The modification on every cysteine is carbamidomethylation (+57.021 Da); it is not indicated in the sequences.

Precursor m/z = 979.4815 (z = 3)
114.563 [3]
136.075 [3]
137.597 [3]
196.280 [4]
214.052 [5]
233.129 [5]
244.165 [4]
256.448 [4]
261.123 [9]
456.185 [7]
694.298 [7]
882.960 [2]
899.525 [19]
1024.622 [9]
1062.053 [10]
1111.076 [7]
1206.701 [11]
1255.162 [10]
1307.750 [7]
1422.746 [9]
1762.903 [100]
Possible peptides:
- TM(ox)QGFYAPYVPGWDTHGLPIEQALTK: 60%
Neutral mass: 2935.423 Da
Labelled peaks: 136.075 = Y immonium | 233.129 = int. PY-CO | 261.123 = int. PY | 694.298 = int. PGWDTH | 899.525 = y_8 | 1206.701 = y_11 | 1307.750 = y_12 | 1422.746 = y_13 | 1762.903 = y_16

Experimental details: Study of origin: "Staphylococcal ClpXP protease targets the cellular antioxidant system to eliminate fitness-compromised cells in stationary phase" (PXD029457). Source species: Staphylococcus aureus. The peptides come from proteins digested with trypsin. Recorded on Orbitrap Fusion Lumos.